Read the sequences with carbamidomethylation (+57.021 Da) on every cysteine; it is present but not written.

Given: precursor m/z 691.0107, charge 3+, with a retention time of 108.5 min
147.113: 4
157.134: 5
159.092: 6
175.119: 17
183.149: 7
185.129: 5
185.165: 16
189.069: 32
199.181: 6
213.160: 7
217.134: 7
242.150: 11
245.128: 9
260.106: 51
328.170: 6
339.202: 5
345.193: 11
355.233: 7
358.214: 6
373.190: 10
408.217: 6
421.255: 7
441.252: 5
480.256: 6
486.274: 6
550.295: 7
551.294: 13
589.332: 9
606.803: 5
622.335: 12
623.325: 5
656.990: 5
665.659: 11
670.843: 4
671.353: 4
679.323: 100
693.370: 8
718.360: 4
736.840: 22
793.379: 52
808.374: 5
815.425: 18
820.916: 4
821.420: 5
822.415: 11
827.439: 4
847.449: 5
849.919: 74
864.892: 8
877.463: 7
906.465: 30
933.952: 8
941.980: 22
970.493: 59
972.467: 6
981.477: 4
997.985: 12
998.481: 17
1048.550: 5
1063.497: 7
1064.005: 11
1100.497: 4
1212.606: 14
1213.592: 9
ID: MGALLIDTREYEEEFVR 0.99
PTMs: none | Theoretical neutral mass: 2070.0092 Da | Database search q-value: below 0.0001 | Taxon: Bacillus atrophaeus | Observed mass: 2070.010 Da | Order taken from the database: E10-E13, F15-V16
Fragment annotation:
* 175.12 = y1
* 421.26 = y3
* 550.30 = y4
* 1100.50 = y8
* 679.32 = y10++
* 736.84 = y11++
* 793.38 = y12++
* 849.92 = y13++
* 906.47 = y14++
* 941.98 = y15++
* 970.49 = y16++
* 189.07 = b2
* 260.11 = b3
* 373.19 = b4
* 486.27 = b5
* 815.43 = b8
* 345.19 = a4
* 157.13 = int. AL-CO
* 185.13 = int. AL
* 242.15 = int. GAL
* 355.23 = int. GALL

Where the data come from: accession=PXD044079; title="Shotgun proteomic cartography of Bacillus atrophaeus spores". Species: Bacillus atrophaeus ATCC 9372. Experimental condition: strain: ATCC 9372; material: spores; extract: SDS-PAGE single band, trypsin digest. Protein digestion was performed with trypsin. Acquisition was done on Q Exactive HF.